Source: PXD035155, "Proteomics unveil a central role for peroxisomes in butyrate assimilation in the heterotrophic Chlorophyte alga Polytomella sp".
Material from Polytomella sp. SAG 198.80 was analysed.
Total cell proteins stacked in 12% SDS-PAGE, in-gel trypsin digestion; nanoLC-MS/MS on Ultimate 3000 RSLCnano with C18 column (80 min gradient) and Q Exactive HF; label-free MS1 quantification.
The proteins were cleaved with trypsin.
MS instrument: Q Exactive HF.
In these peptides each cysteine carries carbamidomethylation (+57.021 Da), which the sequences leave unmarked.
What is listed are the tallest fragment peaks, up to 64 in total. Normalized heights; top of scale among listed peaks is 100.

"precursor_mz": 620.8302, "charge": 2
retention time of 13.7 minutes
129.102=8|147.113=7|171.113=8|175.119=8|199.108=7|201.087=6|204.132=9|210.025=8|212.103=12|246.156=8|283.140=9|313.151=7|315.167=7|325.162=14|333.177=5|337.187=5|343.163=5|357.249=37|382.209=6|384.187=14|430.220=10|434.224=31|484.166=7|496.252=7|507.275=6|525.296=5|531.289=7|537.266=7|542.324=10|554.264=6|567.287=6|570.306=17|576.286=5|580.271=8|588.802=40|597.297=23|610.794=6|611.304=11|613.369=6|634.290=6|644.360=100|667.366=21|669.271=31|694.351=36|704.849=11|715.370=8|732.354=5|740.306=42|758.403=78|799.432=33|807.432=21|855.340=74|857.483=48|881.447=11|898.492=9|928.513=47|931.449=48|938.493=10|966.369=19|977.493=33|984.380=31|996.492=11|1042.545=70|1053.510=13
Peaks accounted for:
  147.113 y(1) +K
  204.132 y(2) +G
  333.177 y(3) +E
  434.224 y(4) +T
  644.360 y(6) +PI
  758.403 y(7) +N
  928.513 y(9) +AV
  1042.545 y(10) +N
  570.306 y(11)++ +P
  199.108 b(2) +TP
  313.151 b(3) +N
  384.187 b(4) +A
  597.297 b(6) +VN
  694.351 b(7) +P
  807.432 b(8) +I
  129.102 y(1)-H2O
  315.167 y(3)-H2O
  580.271 b(6)-NH3
  171.113 a(2)
  212.103 PN internal
  283.140 PNA internal
  382.209 PNAV internal
  496.252 PNAVN internal
Best match: TPNAVNPITEGK 99%
Formula: C53H89N15O19
Source protein: Superoxide dismutase (PPAR00522_LOCUS9957, A0A7S0YJF9)
Protein positions: 180-191
Order not shown by the fragments: none